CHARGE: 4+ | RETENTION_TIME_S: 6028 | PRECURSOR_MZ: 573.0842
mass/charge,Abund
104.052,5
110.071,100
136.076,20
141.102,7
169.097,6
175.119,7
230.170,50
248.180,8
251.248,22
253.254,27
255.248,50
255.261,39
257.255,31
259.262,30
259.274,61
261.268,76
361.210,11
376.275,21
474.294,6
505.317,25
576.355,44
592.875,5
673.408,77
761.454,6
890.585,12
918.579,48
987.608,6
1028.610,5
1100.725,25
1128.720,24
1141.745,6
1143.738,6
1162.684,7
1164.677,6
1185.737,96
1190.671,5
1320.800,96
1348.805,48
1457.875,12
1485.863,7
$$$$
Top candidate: (tmt)-MISK(tmt)PIGYHMPAEK(tmt) (0.99)
Chemical formula: C96[13C]12H176N21[15N]3O25S2
Precursor error: +3.6 ppm
Cleavages seen: 11 of 13
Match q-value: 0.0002
Observed mass: 2288.308 Da
Fragment annotation: y(1) at 376.275, y(2) at 505.317, y(3) at 576.355, y(4) at 673.408, b(1) at 361.210, b(2) at 474.294, b(4) at 918.579, b(6) at 1128.720, b(7) at 1185.737, b(8) at 1348.805, b(9) at 1485.863, a(4) at 890.585, a(6) at 1100.725, a(9) at 1457.875, internal PA-CO at 141.102, internal PA at 169.097, imm. M at 104.052, imm. H at 110.071, imm. Y at 136.076, intact tag at 230.170

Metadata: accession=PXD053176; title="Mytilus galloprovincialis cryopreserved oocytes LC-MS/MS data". Material from Mytilus galloprovincialis was analysed. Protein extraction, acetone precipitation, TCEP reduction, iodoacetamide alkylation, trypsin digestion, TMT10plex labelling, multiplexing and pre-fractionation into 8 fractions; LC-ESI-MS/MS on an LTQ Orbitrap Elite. Recorded for this sample: material: oocytes; multiplexed conditions: seawater control, DMSO 1.5 M, ethylene glycol 1.5 M, each cryoprotectant with flash freezing or monitored slow freezing; fraction: 7. Enzyme: trypsin. The data come from LTQ Orbitrap Elite.